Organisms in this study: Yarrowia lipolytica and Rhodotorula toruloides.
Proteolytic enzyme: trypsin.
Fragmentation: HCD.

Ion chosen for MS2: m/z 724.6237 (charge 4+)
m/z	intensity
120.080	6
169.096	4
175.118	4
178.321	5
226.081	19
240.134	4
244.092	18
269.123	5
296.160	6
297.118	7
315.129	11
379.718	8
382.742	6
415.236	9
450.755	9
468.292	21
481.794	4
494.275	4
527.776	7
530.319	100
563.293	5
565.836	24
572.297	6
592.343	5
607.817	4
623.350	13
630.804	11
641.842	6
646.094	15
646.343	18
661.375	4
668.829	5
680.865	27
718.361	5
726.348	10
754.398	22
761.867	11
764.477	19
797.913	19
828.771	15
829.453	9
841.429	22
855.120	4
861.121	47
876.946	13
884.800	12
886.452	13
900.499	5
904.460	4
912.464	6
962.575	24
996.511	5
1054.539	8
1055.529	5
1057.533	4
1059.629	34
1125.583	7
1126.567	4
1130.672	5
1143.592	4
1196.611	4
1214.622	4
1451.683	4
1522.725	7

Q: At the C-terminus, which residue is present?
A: That is arginine (R).

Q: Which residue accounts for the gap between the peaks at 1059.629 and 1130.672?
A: Measured gap 71.043 versus residue mass 71.037: a match to alanine (A).

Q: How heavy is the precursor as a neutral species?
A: 2894.466 Da, from (m/z − 1.00728) × 4.

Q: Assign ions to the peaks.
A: 120.080: imm. F, 169.096: internal AP, 175.118: y1+, 226.081: b2-H2O+, 240.134: internal APA, 244.092: b2+, 296.160: internal PPT, 297.118: b3-H2O+, 315.129: b3+, 382.742: y7++, 468.292: y4+, 481.794: y9++, 527.776: b11-H2O++, 530.319: y10++, 563.293: b12-H2O++, 565.836: y11++, 572.297: b12++, 592.343: internal PPTPAK, 607.817: b13++, 623.350: y12++, 646.094: y26++++, 646.343: y26++++ M+1, 680.865: y13++, 718.361: b7-H2O+, 754.398: y14++, 764.477: y7+, 797.913: y15++, 828.771: y25+++, 841.429: y16++, 861.121: y26+++, 876.946: y17++, 884.800: y27+++, 886.452: b9-H2O+, 904.460: b9+, 912.464: y18++, 962.575: y9+, 996.511: y20++, 1054.539: b11-H2O+, 1055.529: b11-NH3+, 1059.629: y10+, 1125.583: b12-H2O+, 1126.567: b12-NH3+, 1130.672: y11+, 1143.592: b12+, 1196.611: b13-H2O+, 1214.622: b13+

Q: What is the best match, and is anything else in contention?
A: ENAPPARPAPAAASSFDDAPPTPAKPPVR, 99%